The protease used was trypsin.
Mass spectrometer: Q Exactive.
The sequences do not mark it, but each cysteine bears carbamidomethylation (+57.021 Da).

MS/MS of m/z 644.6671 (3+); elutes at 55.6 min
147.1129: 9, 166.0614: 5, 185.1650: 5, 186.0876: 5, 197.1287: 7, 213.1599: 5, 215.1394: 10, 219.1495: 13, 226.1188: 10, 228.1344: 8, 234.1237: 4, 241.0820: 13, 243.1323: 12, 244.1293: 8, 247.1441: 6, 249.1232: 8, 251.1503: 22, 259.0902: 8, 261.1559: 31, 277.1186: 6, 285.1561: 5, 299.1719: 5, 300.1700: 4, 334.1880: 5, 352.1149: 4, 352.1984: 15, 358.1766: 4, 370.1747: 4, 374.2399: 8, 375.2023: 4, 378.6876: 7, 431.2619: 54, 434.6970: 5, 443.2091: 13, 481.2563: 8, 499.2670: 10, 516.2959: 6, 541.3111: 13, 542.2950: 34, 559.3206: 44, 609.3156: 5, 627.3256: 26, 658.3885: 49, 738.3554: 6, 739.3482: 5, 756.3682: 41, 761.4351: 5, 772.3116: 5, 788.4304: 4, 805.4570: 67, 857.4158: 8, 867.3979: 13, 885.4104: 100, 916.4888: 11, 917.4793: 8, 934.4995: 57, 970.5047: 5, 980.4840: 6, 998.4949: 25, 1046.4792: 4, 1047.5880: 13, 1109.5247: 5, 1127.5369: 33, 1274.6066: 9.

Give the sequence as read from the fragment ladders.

The precursor appears at m/z 644.6671 with charge 3+; its neutral mass is 1930.979 Da.

y fragments, read from the C-terminus, starting with one water and one proton (19.018):
y1 147.1129: +128.0951 = K
y2 261.1559: +114.0430 = N
y3 374.2399: +113.0840 = L/I
y4 431.2619: +57.0220 = G
y5 559.3206: +128.0587 = Q
y6 658.3885: +99.0679 = V
y7 805.4570: +147.0685 = F
y8 934.4995: +129.0425 = E
y9 1047.5880: +113.0885 = L/I
From the end of the y ladder to the whole peptide (MH+): 884.40 = a stretch of undetermined residues

b ions in order from the N-terminus, measured from a proton (1.007):
b2 251.1503: +250.1430 = perhaps H + L/I (order unknown)
b3 352.1984: +101.0481 = T
b4 499.2670: +147.0686 = F
b5 627.3256: +128.0586 = Q
b6 756.3682: +129.0426 = E
b7 885.4104: +129.0422 = E
b8 998.4949: +113.0845 = L/I
b9 1127.5369: +129.0420 = E
b10 1274.6066: +147.0697 = F

What the steps support is [gap 250.1430]TFQEELEFVQGLNK; they leave the rest open. L = Leu or Ile.

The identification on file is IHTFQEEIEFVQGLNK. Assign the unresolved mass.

250.1430: IH, 250.143 by calculation
Calculated mass 1930.979 Da; observed 1930.979 Da.

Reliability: very high, 98%
Annotated peaks: 147.11 y_1 | 186.09 internal QG | 215.14 internal EI-CO | 219.15 internal FV-CO | 228.13 internal VQ | 241.08 internal EE-H2O | 243.13 internal EI | 244.13 y_2-NH3 | 247.14 internal FV | 249.12 internal TF | 251.15 b_2 | 259.09 internal EE | 261.16 y_2 | 277.12 internal EF | 285.16 internal VQG | 299.17 internal QGL | 334.19 b_3-H2O | 352.20 b_3 | 370.17 b_6-NH3^2+ | 374.24 y_3 | 375.20 internal FVQ | 378.69 b_6^2+ | 431.26 y_4 | 434.70 b_7-NH3^2+ | 443.21 b_7^2+ | 481.26 b_4-H2O | 499.27 b_4 | 542.30 y_5-NH3 | 559.32 y_5 | 609.32 b_5-H2O | 627.33 b_5 | 658.39 y_6 | 738.36 b_6-H2O | 739.35 b_6-NH3 | 756.37 b_6 | 788.43 y_7-NH3 | 805.46 y_7 | 857.42 a_7 | 867.40 b_7-H2O | 885.41 b_7 | 916.49 y_8-H2O | 917.48 y_8-NH3 | 934.50 y_8 | 970.50 a_8 | 980.48 b_8-H2O | 998.49 b_8 | 1047.59 y_9 | 1109.52 b_9-H2O | 1127.54 b_9 | 1274.61 b_10